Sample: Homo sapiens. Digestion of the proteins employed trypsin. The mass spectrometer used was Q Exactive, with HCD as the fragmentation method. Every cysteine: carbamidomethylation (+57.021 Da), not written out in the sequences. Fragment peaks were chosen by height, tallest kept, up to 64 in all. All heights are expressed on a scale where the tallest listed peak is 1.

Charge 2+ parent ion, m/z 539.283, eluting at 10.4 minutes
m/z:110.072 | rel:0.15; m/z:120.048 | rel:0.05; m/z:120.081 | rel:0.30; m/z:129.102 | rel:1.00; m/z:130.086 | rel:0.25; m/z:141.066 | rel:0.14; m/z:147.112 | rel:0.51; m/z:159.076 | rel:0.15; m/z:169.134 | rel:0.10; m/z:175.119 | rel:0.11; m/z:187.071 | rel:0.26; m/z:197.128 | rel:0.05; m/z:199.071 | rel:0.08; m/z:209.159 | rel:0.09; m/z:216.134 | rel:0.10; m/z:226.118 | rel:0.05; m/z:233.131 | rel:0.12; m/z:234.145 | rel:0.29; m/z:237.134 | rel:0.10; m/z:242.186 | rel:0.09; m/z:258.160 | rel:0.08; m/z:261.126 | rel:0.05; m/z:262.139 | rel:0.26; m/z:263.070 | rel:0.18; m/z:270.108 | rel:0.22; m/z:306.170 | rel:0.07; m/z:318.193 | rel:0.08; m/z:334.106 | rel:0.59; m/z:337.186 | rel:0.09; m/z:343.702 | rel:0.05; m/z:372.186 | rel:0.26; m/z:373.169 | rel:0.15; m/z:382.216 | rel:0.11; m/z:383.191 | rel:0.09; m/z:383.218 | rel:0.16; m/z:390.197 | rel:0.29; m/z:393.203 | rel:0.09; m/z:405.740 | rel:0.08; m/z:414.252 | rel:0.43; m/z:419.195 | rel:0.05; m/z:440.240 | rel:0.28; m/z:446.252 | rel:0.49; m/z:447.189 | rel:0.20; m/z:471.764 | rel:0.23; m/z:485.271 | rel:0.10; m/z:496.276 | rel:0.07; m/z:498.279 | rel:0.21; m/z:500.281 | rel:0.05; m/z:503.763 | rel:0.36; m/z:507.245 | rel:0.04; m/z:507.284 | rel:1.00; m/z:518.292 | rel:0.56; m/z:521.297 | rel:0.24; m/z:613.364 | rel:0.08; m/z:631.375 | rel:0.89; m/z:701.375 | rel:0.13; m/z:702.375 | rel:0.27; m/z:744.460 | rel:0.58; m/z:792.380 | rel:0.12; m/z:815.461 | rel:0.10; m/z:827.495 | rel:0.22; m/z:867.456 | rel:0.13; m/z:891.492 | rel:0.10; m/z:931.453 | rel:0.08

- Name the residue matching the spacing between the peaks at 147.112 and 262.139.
  Between the peaks lies a gap of 115.027, matching aspartate (D), for which the residue mass is 115.027.

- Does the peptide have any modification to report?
  Yes, the peptide bears oxidation on M3.

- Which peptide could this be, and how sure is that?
  ADM[Oxidation]ILKQDK (confident, 99%)

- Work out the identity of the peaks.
  147.11 y1 | 262.14 y2 | 390.20 y3 | 518.29 y4 | 631.38 y5 | 744.46 y6 | 891.49 y7 | 446.25 y7++ | 503.76 y8++ | 187.07 b2 | 334.11 b3 | 447.19 b4 | 931.45 b8 | 129.10 y1-H2O | 130.09 y1-NH3 | 372.19 y3-H2O | 373.17 y3-NH3 | 500.28 y4-H2O | 613.36 y5-H2O | 827.50 y7-CH4SO | 414.25 y7-CH4SO++ | 471.76 y8-CH4SO++ | 270.11 b3-CH4SO | 383.19 b4-CH4SO | 496.28 b5-CH4SO | 867.46 b8-CH4SO | 159.08 a2 | 419.20 a4 | 507.28 parent-CH4SO++ | 233.13 int M[Oxidation]I-CO | 242.19 int LK | 261.13 int M[Oxidation]I | 263.07 int DM[Oxidation] | 485.27 int LKQD

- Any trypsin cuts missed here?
  The count is 1, after K6.